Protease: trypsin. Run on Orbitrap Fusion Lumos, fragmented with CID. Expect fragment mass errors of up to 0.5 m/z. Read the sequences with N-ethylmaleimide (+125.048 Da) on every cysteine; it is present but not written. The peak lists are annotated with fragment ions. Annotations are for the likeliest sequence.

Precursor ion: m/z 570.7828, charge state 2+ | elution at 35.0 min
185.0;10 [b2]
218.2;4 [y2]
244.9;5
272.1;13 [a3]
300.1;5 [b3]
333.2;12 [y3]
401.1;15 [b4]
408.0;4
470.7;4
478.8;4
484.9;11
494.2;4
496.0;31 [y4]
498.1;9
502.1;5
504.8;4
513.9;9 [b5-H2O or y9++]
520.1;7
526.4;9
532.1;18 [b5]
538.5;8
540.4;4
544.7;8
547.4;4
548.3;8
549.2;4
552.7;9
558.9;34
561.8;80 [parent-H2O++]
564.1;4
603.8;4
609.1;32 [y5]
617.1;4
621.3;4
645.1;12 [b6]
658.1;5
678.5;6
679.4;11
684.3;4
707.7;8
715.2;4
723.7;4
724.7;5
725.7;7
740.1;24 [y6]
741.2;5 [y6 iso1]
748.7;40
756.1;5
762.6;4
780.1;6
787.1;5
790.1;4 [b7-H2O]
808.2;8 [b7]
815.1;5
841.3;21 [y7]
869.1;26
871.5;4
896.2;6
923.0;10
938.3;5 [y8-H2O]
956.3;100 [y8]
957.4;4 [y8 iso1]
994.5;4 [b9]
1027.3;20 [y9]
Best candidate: IADTMLYDAK (confidence 99%)
Modified residues: none; Theoretical neutral mass: 1139.5533 Da; Precursor error: -1.9 ppm; Order not shown by the fragments: none